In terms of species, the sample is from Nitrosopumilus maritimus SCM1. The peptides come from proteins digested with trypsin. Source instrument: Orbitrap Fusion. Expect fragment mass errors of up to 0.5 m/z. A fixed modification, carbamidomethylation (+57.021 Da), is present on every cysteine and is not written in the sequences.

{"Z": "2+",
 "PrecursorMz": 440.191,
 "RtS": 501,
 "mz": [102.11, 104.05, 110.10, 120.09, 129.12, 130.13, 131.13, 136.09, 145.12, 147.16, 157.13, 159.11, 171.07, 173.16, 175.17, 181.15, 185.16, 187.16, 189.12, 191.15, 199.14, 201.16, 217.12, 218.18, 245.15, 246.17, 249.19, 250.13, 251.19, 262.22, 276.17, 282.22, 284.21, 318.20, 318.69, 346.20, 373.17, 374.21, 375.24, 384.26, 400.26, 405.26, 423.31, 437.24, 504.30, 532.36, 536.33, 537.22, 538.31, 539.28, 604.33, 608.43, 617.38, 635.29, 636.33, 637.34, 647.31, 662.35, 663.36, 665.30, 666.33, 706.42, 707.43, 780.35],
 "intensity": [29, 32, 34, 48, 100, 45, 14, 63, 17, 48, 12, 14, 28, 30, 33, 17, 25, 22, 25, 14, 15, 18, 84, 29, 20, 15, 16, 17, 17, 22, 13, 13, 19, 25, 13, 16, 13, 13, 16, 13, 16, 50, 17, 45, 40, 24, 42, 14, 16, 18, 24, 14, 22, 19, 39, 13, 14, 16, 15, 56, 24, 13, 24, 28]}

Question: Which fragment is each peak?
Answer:
ion	m/z
y1 +K	147.16
y2 +D	262.22
y4 +FE	538.31
y5 +P	635.29
y5++	318.20
b2 +DE	245.15
y1-H2O	129.12
y3-H2O	373.17
a2	217.12
immonium F	120.09

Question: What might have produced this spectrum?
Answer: DEPFEDK (probable, 90%)

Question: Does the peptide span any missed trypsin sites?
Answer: Count: 0.

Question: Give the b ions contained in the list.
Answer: b2.